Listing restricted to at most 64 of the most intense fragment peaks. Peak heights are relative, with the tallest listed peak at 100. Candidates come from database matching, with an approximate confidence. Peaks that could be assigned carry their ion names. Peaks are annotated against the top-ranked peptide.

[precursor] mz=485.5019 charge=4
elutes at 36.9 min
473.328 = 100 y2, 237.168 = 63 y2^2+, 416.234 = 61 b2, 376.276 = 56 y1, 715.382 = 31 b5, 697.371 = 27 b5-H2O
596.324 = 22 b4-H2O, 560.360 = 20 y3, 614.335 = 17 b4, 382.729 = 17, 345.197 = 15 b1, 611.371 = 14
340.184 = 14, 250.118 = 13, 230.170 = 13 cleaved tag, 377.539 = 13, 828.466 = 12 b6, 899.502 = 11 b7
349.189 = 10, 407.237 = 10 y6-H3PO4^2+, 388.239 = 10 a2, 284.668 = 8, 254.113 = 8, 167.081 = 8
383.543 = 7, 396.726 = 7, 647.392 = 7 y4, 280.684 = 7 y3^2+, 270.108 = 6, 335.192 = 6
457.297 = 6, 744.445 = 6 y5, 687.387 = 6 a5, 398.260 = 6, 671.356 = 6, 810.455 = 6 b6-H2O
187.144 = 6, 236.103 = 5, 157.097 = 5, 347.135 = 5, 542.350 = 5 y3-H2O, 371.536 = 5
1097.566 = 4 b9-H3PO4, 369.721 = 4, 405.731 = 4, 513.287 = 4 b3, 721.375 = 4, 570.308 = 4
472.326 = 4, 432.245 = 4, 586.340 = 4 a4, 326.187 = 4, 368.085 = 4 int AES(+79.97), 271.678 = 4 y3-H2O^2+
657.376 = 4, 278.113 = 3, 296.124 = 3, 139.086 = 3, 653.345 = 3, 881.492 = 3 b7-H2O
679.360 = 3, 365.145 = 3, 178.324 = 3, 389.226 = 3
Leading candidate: (+229.16)-DAPTTLAES(+79.97)PSSPK(+229.16) (prob. 99%)
PTMs: a TMT 6/10/11-plex tag on the N-terminus, phosphorylation on S9 and a TMT 6/10/11-plex tag on K14; Formula: C75[13C]8H138N17[15N]2O31P; Theoretical neutral mass: 1937.9753 Da; Bonds covered: 12 of 13; Protein match: Nascent polypeptide-associated complex subunit alpha, muscle-specific form (Naca, P70670); Precursor neutral mass: 1937.978 Da; Order taken from the database: E8-S9

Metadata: Sample species: Mus musculus. Sample details: strain: C57BL/6J; material: quadriceps muscle; extract: TiO2 phosphopeptide enrichment (acetyl-lysine flow-through); sex: male; mixed groups: young, aged, aged + Corylin, pooled reference. The proteins had been digested by trypsin. The mass spectrometer was Orbitrap Fusion Lumos.